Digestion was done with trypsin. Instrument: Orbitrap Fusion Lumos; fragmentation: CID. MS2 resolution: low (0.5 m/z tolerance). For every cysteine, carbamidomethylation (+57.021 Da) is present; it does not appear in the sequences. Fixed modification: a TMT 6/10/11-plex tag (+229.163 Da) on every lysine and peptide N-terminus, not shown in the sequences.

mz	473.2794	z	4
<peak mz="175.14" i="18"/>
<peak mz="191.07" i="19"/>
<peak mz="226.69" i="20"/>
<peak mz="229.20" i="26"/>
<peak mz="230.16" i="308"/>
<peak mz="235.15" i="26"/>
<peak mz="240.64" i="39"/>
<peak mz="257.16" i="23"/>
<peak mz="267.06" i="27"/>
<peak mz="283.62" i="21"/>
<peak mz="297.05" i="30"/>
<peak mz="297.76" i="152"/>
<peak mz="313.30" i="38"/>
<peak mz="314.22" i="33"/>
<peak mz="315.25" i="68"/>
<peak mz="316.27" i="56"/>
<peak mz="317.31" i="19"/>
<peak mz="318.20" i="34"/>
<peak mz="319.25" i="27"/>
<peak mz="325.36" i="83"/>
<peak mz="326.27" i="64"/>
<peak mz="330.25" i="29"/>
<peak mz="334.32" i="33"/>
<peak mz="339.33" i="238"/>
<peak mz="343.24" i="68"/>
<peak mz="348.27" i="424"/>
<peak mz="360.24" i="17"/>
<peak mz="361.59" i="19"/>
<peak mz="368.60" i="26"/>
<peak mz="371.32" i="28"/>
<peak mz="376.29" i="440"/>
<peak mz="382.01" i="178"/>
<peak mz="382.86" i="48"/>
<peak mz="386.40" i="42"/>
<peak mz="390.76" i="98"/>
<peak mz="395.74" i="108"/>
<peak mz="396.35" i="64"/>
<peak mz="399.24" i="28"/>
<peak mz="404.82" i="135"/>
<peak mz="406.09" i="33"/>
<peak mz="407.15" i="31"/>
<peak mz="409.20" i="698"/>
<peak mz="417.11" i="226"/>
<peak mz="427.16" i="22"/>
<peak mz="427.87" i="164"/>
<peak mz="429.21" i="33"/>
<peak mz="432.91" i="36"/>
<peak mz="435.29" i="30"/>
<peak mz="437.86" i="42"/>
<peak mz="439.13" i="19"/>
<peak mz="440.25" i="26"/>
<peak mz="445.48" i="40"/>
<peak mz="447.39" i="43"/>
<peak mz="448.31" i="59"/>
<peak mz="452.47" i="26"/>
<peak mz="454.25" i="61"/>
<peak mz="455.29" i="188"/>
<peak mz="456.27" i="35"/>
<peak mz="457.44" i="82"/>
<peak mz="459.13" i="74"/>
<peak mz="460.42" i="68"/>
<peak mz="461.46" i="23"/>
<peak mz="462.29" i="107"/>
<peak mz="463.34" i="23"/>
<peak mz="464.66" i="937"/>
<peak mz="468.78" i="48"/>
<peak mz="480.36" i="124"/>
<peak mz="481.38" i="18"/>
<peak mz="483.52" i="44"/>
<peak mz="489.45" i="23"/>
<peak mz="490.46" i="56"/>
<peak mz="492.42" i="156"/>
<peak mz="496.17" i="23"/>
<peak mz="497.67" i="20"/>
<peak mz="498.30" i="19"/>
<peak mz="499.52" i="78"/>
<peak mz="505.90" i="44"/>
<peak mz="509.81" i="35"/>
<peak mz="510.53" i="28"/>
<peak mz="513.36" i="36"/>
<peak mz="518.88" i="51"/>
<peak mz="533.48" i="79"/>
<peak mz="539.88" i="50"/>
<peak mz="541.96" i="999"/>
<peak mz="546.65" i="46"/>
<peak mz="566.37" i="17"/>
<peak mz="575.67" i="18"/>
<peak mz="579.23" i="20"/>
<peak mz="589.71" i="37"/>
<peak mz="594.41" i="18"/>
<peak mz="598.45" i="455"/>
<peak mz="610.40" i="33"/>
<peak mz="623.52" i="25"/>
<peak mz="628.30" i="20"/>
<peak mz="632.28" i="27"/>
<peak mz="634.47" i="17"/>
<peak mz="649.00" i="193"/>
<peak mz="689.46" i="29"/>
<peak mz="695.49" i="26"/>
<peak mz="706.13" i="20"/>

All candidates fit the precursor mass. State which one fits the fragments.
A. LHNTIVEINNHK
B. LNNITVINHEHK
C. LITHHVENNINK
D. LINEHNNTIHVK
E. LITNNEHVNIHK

A (LHNTIVEINNHK).

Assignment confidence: very strong, 99%
What each peak is: 541.96 = y7++ | 598.45 = y8++ | 376.29 = y1 | 348.27 = b4++ | 649.00 = y9++ | 427.87 = y5++ | 492.42 = y6++ | 297.76 = b3++ | 404.82 = b5++ | 480.36 = b2 | 462.29 = b2-H2O | 343.24 = b1 | 513.36 = y2 | 695.49 = b4 | 463.34 = b2-H2O M+1 | 481.38 = b2 M+1